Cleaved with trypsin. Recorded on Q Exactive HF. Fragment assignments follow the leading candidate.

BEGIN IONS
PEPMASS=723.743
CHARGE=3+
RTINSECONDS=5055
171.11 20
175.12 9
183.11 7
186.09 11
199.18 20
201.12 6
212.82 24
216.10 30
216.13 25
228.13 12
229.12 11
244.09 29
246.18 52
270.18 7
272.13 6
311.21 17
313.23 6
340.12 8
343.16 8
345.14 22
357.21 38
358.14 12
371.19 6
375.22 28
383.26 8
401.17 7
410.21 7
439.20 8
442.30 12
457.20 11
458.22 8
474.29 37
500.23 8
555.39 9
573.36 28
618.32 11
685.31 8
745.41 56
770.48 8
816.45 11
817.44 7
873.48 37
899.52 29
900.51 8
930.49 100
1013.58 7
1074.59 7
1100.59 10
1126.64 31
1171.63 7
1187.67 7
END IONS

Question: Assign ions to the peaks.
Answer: 246.18: y2 +VK, 375.22: y3 +E, 474.29: y4 +V, 573.36: y5 +V, 745.41: y7 +GD, 816.45: y8 +A, 873.48: y9 +G, 930.49: y10 +G, 1100.59: y12 +GL, 1171.63: y13 +A, 216.13: b2 +SK, 442.30: b4 +LI, 555.39: b5 +L, 770.48: b7 +TN, 899.52: b8 +E, 1126.64: b11 +VAG, 357.21: y3-H2O, 311.21: b3-H2O, 171.11: int VA, 186.09: int GGA, 201.12: int EV-CO, 216.10: int TN, 228.13: int VAG, 229.12: int EV, 244.09: int NE, 272.13: int GDV, 343.16: int NEV, 345.14: int TNE, 371.19: int GDVV, 458.22: int LTNE

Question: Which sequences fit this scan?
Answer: SKLILTNEVAGLGGAGDVVEVK
Match confidence: very strong, 99%

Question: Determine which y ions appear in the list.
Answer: y2, y3, y4, y5, y7, y8, y9, y10, y12 and y13.

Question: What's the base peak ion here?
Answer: Peak m/z 930.49 -> y10: the last 10 residues (GGAGDVVEVK), charge 1+.

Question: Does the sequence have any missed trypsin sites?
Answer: The missed-cleavage count is 1, with no cut after K2.